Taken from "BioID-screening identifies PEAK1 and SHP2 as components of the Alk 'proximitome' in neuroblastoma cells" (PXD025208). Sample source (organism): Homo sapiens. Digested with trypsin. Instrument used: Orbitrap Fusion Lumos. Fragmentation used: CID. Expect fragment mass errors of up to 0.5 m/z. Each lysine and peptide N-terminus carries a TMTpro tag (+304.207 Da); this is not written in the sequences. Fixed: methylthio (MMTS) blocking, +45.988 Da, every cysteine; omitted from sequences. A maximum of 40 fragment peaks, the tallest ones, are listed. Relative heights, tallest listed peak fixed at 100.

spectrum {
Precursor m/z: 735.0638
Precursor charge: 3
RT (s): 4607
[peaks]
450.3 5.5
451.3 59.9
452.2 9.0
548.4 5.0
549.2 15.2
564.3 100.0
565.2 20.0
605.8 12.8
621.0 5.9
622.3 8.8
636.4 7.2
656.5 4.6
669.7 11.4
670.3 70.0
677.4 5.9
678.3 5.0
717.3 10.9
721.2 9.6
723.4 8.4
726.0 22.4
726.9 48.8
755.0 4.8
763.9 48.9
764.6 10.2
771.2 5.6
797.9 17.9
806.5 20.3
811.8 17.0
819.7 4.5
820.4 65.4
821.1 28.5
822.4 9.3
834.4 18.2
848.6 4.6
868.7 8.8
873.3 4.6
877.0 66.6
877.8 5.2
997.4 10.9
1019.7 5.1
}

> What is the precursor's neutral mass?
Neutral mass = 3 × (m/z − 1.00728) = 2202.170 Da.

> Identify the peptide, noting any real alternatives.
- GPCIIYNEDNGIIK, very strong

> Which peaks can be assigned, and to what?
451.3 is y1 | 452.2 is y1 iso1 | 564.3 is y2 | 565.2 is y2 iso1 | 621.0 is b8²⁺ | 677.4 is y3 | 721.2 is b4 | 755.0 is b11-H2O²⁺ | 763.9 is b11²⁺ | 820.4 is b12²⁺ | 834.4 is b5 | 848.6 is y5 | 877.0 is b13²⁺ | 997.4 is b6

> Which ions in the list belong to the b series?
b4, b5, b6, b8, b11, b12 and b13.